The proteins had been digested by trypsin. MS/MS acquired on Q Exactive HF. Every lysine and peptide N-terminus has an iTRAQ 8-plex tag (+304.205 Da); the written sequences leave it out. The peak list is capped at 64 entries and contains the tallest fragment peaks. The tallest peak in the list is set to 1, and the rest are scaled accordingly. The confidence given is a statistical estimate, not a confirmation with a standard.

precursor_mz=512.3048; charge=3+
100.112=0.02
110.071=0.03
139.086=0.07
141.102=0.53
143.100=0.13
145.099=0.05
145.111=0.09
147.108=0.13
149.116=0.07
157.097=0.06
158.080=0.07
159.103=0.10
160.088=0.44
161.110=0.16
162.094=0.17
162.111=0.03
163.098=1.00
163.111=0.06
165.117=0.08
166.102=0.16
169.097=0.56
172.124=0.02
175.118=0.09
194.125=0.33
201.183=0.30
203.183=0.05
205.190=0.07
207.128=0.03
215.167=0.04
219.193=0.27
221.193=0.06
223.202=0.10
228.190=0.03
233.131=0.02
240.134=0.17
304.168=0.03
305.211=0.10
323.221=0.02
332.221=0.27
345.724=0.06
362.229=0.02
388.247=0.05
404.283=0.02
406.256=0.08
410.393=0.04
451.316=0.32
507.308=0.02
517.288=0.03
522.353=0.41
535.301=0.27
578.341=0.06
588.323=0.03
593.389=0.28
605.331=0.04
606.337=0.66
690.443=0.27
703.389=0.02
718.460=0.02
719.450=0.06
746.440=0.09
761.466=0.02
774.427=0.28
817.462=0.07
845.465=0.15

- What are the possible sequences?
  TEAPAAPAAK - secure

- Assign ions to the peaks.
  - int APA, 240.134
- whole tag, 305.211
- y4^2+, 345.724
- b1, 406.256
- y1, 451.316
- a2, 507.308
- b2-H2O, 517.288
- y2, 522.353
- b2, 535.301
- a3, 578.341
- b3-H2O, 588.323
- y3, 593.389
- b3, 606.337
- y4, 690.443
- b4, 703.389
- b5, 774.427
- b6, 845.465

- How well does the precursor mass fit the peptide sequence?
  The error is -3.3 ppm, given a calculated m/z of 512.3065.